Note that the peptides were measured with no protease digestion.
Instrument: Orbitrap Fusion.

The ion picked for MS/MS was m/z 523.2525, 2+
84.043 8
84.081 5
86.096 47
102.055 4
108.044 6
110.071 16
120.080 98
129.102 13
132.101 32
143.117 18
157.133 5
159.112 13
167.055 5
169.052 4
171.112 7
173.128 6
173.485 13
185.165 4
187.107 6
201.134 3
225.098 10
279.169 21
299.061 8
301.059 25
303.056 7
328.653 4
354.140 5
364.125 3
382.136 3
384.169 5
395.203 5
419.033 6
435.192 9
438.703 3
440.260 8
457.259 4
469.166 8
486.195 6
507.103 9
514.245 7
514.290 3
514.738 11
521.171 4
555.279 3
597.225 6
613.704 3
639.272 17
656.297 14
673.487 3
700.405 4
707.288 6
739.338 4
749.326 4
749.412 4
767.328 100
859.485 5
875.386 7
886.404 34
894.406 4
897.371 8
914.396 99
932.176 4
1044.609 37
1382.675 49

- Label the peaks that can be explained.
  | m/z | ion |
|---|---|
| 132.10 | y1 +L |
| 279.17 | y2 +F |
| 875.39 | y7 |
| 171.11 | b2 +AV |
| 395.20 | b4 +SH |
| 639.27 | b6 +ED |
| 767.33 | b7 +Q |
| 384.17 | b7++ |
| 914.40 | b8 +F |
| 749.33 | b7-H2O |
| 897.37 | b8-NH3 |
| 143.12 | a2 |
| 739.34 | a7 |
| 886.40 | a8 |
| 514.25 | precursor-H2O++ |
| 514.74 | precursor-NH3++ |
| 159.11 | internal VS-CO |
| 187.11 | internal VS |
| 225.10 | internal SH |
| 354.14 | internal SHE |
| 364.13 | internal HED-H2O |
| 382.14 | internal HED |
| 469.17 | internal SHED |
| 84.04 | E-H2O immonium |
| 86.10 | L/I immonium |
| 102.06 | E immonium |
| 110.07 | H immonium |
| 120.08 | F immonium |

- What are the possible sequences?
  AVSHEDQFL
Match confidence: 98%

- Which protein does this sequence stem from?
  Disintegrin and metalloproteinase domain-containing protein 10 (ADAM10, O14672), residues 52 to 60.